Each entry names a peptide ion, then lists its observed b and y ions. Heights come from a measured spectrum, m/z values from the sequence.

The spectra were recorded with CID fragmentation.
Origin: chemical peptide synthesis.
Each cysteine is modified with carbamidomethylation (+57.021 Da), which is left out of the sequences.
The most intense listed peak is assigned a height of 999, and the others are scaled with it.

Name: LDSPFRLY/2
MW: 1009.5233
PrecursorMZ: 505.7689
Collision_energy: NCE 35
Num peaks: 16
182.081 277 y(1)
229.118 507 b(2)
295.165 184 y(2)
316.150 338 b(3)
348.197 184 y(5)²⁺
391.713 999 y(6)²⁺
415.232 92 b(7)²⁺
449.227 46 y(7)²⁺
451.266 138 y(3)
560.271 31 b(5)
598.335 154 y(4)
695.388 676 y(5)
716.373 108 b(6)
782.420 876 y(6)
829.457 246 b(7)
897.446 77 y(7)

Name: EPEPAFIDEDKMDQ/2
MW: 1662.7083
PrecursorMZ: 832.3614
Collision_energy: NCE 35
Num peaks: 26
262.103 50 y(2)
393.144 40 y(3)
521.239 90 y(4)
524.235 20 b(5)
606.266 10 y(10)²⁺
636.266 120 y(5)
654.792 759 y(11)²⁺
671.304 20 b(6)
701.813 20 b(12)²⁺
719.314 90 y(12)²⁺
759.327 210 b(13)²⁺
765.308 200 y(6)
767.840 170 y(13)²⁺
784.388 60 b(7)
880.335 999 y(7)
899.415 40 b(8)
993.419 769 y(8)
1028.457 20 b(9)
1140.488 430 y(9)
1143.484 20 b(10)
1211.525 30 y(10)
1271.579 20 b(11)
1308.578 190 y(11)
1402.620 10 b(12)
1437.620 10 y(12)
1517.646 30 b(13)

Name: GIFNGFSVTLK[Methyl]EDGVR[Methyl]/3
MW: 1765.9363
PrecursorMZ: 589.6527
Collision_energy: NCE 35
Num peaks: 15
171.113 10 b(2)
318.181 20 b(3)
345.224 20 y(3)
432.224 20 b(4)
460.251 10 y(4)
473.272 30 y(8)²⁺
489.246 20 b(5)
522.806 20 y(9)²⁺
566.322 90 y(10)²⁺
639.856 90 y(11)²⁺
654.353 10 b(12)²⁺
668.367 140 y(12)²⁺
725.388 310 y(13)²⁺
789.912 210 b(15)²⁺
798.923 999 y(14)²⁺

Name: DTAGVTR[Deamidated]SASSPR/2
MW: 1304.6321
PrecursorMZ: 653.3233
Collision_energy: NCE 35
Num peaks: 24
272.172 470 y(2)
288.119 20 b(3)
345.140 110 b(4)
359.204 649 y(3)
381.199 10 y(7)²⁺
431.723 10 y(8)²⁺
444.209 509 b(5)
446.236 420 y(4)
481.257 10 y(9)²⁺
509.767 70 y(10)²⁺
517.273 230 y(5)
545.257 509 b(6)
595.810 30 y(12)²⁺
604.305 559 y(6)
702.342 140 b(7)
761.390 210 y(7)
789.374 100 b(8)
860.411 240 b(9)
862.438 999 y(8)
947.443 410 b(10)
961.506 80 y(9)
1018.528 170 y(10)
1034.475 280 b(11)
1089.565 20 y(11)

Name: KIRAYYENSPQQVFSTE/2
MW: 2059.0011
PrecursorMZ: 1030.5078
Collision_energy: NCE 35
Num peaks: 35
336.140 10 y(3)
398.287 40 b(3)
469.325 30 b(4)
483.209 40 y(4)
563.288 10 b(9)²⁺
582.277 40 y(5)
611.814 10 b(10)²⁺
632.388 120 b(5)
675.844 30 b(11)²⁺
710.336 50 y(6)
739.873 150 b(12)²⁺
789.407 500 b(13)²⁺
795.451 230 b(6)
838.394 30 y(7)
862.941 999 b(14)²⁺
906.457 290 b(15)²⁺
909.918 10 y(15)²⁺
924.494 370 b(7)
935.447 430 y(8)
956.981 360 b(16)²⁺
966.460 100 y(16)²⁺
1022.479 30 y(9)
1038.537 190 b(8)
1125.569 440 b(9)
1136.522 70 y(10)
1222.621 50 b(10)
1265.564 60 y(11)
1350.680 240 b(11)
1428.628 50 y(12)
1478.739 260 b(12)
1577.807 330 b(13)
1591.691 20 y(13)
1662.728 20 y(14)
1724.875 30 b(14)
1818.829 30 y(15)

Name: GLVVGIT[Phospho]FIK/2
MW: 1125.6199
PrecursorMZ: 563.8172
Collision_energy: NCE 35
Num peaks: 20
171.113 40 b(2)
260.197 60 y(2)
270.181 260 b(3)
351.185 30 y(5)²⁺
369.250 310 b(4)
379.696 50 y(6)²⁺
407.265 160 y(3)
426.271 130 b(5)
429.230 390 y(7)²⁺
478.764 370 y(8)²⁺
535.307 999 y(9)²⁺
539.355 190 b(6)
588.279 110 y(4)
701.363 130 y(5)
720.369 40 b(7)
758.385 609 y(6)
857.453 340 y(7)
867.438 70 b(8)
956.522 60 y(8)
980.522 140 b(9)